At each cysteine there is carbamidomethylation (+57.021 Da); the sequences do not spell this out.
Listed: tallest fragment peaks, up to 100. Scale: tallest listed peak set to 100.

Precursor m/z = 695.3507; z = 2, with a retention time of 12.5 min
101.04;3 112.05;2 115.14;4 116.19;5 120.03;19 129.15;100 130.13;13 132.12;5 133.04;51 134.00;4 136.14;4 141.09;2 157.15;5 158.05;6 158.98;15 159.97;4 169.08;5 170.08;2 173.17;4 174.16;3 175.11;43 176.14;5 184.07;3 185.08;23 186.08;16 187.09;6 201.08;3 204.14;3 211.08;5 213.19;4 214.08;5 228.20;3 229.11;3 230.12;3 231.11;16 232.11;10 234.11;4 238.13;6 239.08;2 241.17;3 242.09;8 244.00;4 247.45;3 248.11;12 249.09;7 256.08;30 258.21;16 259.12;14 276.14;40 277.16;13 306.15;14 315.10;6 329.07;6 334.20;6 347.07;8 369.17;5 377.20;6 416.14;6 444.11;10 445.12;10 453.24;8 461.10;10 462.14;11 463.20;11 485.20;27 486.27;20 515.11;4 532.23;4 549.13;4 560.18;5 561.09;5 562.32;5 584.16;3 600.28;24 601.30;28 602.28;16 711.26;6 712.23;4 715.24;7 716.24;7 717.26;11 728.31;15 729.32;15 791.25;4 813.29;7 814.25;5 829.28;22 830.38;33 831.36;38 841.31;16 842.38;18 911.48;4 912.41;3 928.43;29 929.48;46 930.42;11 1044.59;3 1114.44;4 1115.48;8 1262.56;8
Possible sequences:
1. KFWSLQDYFR (prob. 99%)
Molecular formula: C68H92N16O16; Calculated monoisotopic mass: 1388.6877 Da; Error: -0.6 ppm; Bonds covered: 7 of 9; Measured neutral mass: 1388.687 Da; Residues whose order the peaks leave open: K1-F2, Y8-F9
Peaks accounted for: 175.11 = y1; 276.14 = b2; 928.43 = y7; 485.20 = y3; 600.28 = y4; 120.03 = immonium F; 841.31 = y6; 258.21 = b2-H2O; 158.98 = immonium W; 728.31 = y5; 248.11 = a2; 462.14 = b3; 453.24 = b7(2+); 711.26 = y5-NH3; 158.05 = y1-NH3; 157.15 = y1-H2O; 136.14 = immonium Y; 911.48 = y7-NH3; 1114.44 = y8; 532.23 = b4-NH3; 101.04 = a1

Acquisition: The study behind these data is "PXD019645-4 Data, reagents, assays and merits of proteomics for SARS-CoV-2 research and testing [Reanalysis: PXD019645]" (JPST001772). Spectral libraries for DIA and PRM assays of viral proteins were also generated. The enzyme used for digestion was trypsin. The data come from Orbitrap Fusion Lumos. MS2 resolution: low (0.5 m/z tolerance).